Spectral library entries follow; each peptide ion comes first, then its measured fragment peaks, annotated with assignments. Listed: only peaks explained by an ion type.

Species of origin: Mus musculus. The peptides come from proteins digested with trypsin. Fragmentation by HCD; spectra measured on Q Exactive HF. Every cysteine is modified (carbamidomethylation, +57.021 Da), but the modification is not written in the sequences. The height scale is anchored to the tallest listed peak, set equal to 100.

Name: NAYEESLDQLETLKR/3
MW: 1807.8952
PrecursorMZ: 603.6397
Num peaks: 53
136.076 100 Y immonium
158.092 96 a2
173.128 13 int SL-CO
175.119 30 y1
186.087 45 b2
199.071 5 int ES-H2O
201.124 8 int SL
207.113 13 int AY-CO
217.081 5 int ES
231.097 9 int ET
235.107 5 int AY
241.082 8 int EE-H2O
244.093 7 int DQ
259.093 10 int EE
265.118 33 int YE-CO
293.112 39 int YE
303.213 19 y2
316.151 7 int SLD
328.113 10 int EES-H2O
331.141 6 b3-H2O
332.124 9 b3-NH3
346.124 5 int EES
349.151 29 b3
357.178 6 int LDQ
416.298 13 y3
422.157 11 int YEE
435.760 13 y7-NH3^2
444.269 8 y7^2
501.782 9 y8^2
517.345 41 y4
558.319 7 y9^2
601.838 20 y10^2
628.370 7 y5-H2O
646.388 70 y5
657.352 9 y11-H2O^2
657.856 10 y11-NH3^2
666.367 19 y11^2
721.879 12 y12-H2O^2
722.377 15 y12-NH3^2
730.886 12 y12^2
731.383 15 y12^2 M+1
759.473 55 y6
812.414 15 y13^2
812.916 18 y13^2 M+1
869.533 5 y7-H2O
870.507 12 y7-NH3
887.527 43 y7
984.544 7 y8-H2O
985.539 10 y8-NH3
1002.555 72 y8
1115.635 29 y9
1202.669 33 y10
1331.706 16 y11
Match confidence: 99%

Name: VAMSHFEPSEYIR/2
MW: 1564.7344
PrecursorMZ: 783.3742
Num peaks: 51
110.071 20 H immonium
136.075 3 Y immonium
143.118 8 a2
158.092 2 y1-NH3
171.113 15 b2
175.119 17 y1
197.104 5 int SH-CO
207.087 2 int SH-H2O
219.080 4 int MS
225.099 18 int SH
285.134 7 int HF
288.199 2 y2
302.153 3 b3
356.139 7 int MSH
371.174 2 b4-H2O
372.167 6 int SHF
389.183 3 b4
396.168 4 int HFE-H2O
414.179 3 int HFE
451.265 12 y3
477.195 3 int PSEY
498.249 19 a5
501.211 5 int SHFE
503.206 3 int MSHF
508.230 12 b5-H2O
526.244 17 b5
589.286 35 y9^2
623.795 3 y10-H2O^2
632.798 14 y10^2
645.319 8 a6
667.339 4 y5
673.311 17 b6
689.310 2 y11-H2O^2
698.320 11 y11^2
724.832 2 y12-H2O^2
733.840 12 y12^2
764.393 100 y6
774.375 12 precursor-H2O^2
802.353 20 b7
875.428 6 y7-H2O
893.434 56 y7
1022.500 2 y8-H2O
1023.479 3 y8-NH3
1040.504 97 y8
1115.483 3 b10
1177.564 27 y9
1247.573 4 y10-NH3
1264.594 24 y10
1278.552 3 b11
1395.637 4 y11
1396.644 5 y11 M+1
Match confidence: 99%

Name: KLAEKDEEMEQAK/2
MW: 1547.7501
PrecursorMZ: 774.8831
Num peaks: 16
129.102 100 y1-H2O
130.086 14 y1-NH3
147.113 27 y1
218.148 20 y2
329.180 17 y3-NH3
570.355 17 b5
654.293 24 y11^2
710.835 28 y12^2
766.364 22 precursor-NH3^2
979.408 30 y8
1107.486 40 y9
1236.533 20 y10
1237.539 25 y10 M+1
1307.566 32 y11
1308.576 38 y11 M+1
1331.612 25 b11
Match confidence: 99%

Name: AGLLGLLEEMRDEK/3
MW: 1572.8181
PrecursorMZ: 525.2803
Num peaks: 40
129.066 12 b2
129.102 32 y1-H2O
130.086 13 y1-NH3
143.118 44 int GL-CO
147.113 23 y1
171.113 32 int GL
199.180 32 int LL-CO
214.156 5 a3
227.175 14 int LL
242.150 75 b3
258.144 42 y2-H2O
276.155 42 y2
284.196 40 int GLL
327.239 11 a4
341.219 6 int GLLG
355.236 3 b4
391.183 4 y3
397.284 3 int LLGL
404.184 3 y6^2
412.257 3 b5
413.239 4 int GLLE
459.703 3 y7-H2O^2
468.708 7 y7^2
547.282 10 y4
581.791 16 y9^2
601.298 3 y10-H2O^2
610.303 100 y10^2
660.318 3 y5-H2O
666.845 56 y11^2
678.324 26 y5
723.385 7 y12^2
751.897 14 y13^2
789.351 9 y6-H2O
807.365 45 y6
918.395 18 y7-H2O
936.408 85 y7
1031.477 5 y8-H2O
1049.492 56 y8
1162.576 4 y9
1219.602 18 y10
Match confidence: 99%